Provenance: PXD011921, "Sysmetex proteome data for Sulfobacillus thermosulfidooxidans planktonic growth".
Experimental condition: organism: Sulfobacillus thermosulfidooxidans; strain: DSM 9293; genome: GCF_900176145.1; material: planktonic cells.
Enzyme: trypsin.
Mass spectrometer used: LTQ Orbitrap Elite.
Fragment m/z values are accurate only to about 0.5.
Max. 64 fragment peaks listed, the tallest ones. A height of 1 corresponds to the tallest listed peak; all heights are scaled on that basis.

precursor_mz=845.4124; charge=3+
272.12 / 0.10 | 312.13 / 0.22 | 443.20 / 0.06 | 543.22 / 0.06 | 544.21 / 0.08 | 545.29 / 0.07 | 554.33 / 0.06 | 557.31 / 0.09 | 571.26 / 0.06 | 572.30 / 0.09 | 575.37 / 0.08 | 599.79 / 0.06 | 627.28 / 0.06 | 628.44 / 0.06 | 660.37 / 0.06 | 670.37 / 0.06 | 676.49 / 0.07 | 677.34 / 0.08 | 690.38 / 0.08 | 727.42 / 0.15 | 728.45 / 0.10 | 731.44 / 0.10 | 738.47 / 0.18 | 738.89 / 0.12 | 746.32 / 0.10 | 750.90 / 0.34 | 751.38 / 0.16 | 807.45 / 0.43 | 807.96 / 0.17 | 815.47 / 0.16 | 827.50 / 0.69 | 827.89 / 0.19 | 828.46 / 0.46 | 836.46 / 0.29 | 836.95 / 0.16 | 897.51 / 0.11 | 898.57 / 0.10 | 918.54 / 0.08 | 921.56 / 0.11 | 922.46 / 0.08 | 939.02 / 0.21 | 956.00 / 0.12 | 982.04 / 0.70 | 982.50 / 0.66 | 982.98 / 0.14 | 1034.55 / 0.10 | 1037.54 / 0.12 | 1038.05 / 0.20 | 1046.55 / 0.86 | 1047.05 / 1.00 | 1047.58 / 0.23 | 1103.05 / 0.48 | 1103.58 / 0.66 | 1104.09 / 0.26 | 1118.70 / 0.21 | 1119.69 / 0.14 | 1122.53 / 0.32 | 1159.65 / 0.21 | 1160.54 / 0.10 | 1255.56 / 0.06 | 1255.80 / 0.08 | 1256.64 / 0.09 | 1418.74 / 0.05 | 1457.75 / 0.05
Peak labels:
312.13,b3-H2O
443.20,b4
544.21,a5
554.33,b5-H2O
557.31,y5-H2O
572.30,b5
575.37,y5
599.79,y11++
660.37,b12-H2O++
690.38,y6
731.44,b14-H2O++
750.90,y14++
807.45,y15++
918.54,y8
921.56,b8
922.46,b8 13C
982.04,y18++
1034.55,b9
1037.54,y9-H2O or y19-H2O++
1046.55,y19++
1103.05,y20++
1159.65,y21++
Matches:
#1 DTLLESYVLDSTAAHDLDSLAER [high, 90%]
Modifications: none
Error: -1.2 ppm
Share of listed intensity explained: 35%
Backbone bonds with an ion: 10 of 22
Order not shown by the fragments: D1-T2, S6-V8, D10-T12, A13-H15, D16-L17, S19-R23